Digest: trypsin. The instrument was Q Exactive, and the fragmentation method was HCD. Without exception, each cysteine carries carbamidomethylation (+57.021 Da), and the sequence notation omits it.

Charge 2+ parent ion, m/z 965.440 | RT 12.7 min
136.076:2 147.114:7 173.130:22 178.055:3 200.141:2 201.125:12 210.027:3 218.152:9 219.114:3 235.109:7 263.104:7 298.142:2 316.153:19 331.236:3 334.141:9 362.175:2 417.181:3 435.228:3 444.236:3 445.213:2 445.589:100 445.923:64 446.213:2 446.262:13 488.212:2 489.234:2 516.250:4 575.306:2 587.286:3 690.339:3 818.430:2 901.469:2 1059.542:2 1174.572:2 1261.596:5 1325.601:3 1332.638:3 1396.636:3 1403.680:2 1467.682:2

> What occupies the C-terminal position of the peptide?
Residue: lysine (K).

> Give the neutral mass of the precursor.
1928.865 Da; that is (m/z − 1.00728) times 2.

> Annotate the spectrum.
* 147.11 = y1 +K
* 218.15 = y2 +A
* 331.24 = y3 +I
* 446.26 = y4 +D
* 575.31 = y5 +E
* 690.34 = y6 +D
* 818.43 = y7 +K
* 1325.60 = y12
* 1396.64 = y13 +A
* 1467.68 = y14 +A
* 201.13 = b2 +TV
* 316.15 = b3 +D
* 200.14 = y2-H2O
* 901.47 = y8-CH4SO
* 1059.54 = y10-CH4SO
* 1174.57 = y11-CH4SO
* 1261.60 = y12-CH4SO
* 1332.64 = y13-CH4SO
* 1403.68 = y14-CH4SO
* 298.14 = b3-H2O
* 445.21 = b4-H2O
* 516.25 = b5-H2O
* 587.29 = b6-H2O
* 173.13 = a2
* 334.14 = DFA internal
* 362.18 = VDF internal

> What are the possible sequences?
1. TVDFAASDSAM[+15.9949]KDEDIAK, 0.99

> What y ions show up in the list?
y1, y2, y3, y4, y5, y6, y7, y12, y13 and y14.

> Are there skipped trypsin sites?
Number missed: 1, directly after K12.

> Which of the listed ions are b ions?
b2 and b3.

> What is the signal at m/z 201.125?
It is b2 at m/z 201.125: the first 2 residues (TV), charge 1+.